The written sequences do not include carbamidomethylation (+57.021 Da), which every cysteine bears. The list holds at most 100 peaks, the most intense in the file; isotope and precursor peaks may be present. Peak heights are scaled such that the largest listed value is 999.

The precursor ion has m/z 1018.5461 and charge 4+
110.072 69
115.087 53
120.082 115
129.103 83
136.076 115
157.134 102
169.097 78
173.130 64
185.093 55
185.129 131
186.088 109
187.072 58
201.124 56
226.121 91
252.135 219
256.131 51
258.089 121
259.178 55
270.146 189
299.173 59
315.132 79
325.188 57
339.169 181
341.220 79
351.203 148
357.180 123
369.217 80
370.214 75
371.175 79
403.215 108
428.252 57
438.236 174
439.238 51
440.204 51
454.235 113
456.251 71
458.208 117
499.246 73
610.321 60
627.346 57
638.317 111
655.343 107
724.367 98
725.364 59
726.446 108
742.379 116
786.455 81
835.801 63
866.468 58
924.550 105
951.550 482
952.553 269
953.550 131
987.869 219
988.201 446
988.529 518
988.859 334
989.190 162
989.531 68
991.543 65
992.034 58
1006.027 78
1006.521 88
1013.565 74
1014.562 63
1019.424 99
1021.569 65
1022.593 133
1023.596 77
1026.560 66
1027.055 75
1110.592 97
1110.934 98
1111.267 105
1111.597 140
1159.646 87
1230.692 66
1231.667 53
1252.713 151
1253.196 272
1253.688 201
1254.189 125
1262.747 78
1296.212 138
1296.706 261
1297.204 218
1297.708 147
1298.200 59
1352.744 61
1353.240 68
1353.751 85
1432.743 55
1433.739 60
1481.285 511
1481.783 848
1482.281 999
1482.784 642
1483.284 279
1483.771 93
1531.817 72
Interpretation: ALGQEGVSPATVPCISPELLAHLLGQAMAHAPQPLLPMR - 0.99
Mods: only the fixed ones
Formula: C180H296N50O51S3
Matched intensity: 66%
Source protein: Paraneoplastic antigen Ma2 (PNMA2, Q9UL42)
Protein positions: 123-161
Measured neutral mass: 4070.155 Da
Identified fragments: immonium H = 110.072; a_2 = 157.134; b_2 = 185.129; PAT-H2O internal = 252.135; SPA internal = 256.131; PAT internal = 270.146; LGQ internal = 299.173; GQE internal = 315.132; SPAT internal = 357.180; PATV internal = 369.217; b_4 = 370.214; PCI internal = 371.175; y_3 = 403.215; TVPC internal = 458.208; b_5 = 499.246; a_7 = 627.346; b_7-NH3 = 638.317; b_7 = 655.343; b_8-H2O = 724.367; b_8-H2O iso1 = 725.364; y_6 = 726.446; b_8 = 742.379; y_8 = 951.550; y_8 iso1 = 952.553; y_8 iso2 = 953.550; y_27³⁺ = 987.869; y_27³⁺ iso1 = 988.201; y_27³⁺ iso2 = 988.529; y_27³⁺ iso3 = 988.859; y_9 = 1022.593; y_9 iso1 = 1023.596; y_19²⁺ = 1026.560; y_19²⁺ iso1 = 1027.055; b_12 = 1110.592; y_10 = 1159.646; y_11 = 1230.692; y_23²⁺ = 1252.713; y_24²⁺ = 1296.212; y_24²⁺ iso1 = 1296.706; y_24²⁺ iso2 = 1297.204; y_24²⁺ iso3 = 1297.708; y_25²⁺ = 1352.744; y_25²⁺ iso1 = 1353.240; y_25²⁺ iso2 = 1353.751; y_13 = 1432.743; y_13 iso1 = 1433.739; y_27²⁺ = 1481.285; y_27²⁺ iso1 = 1481.783; y_27²⁺ iso2 = 1482.281; y_27²⁺ iso3 = 1482.784

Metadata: Source organism: Homo sapiens. Digest: trypsin. Fragmentation technique: HCD.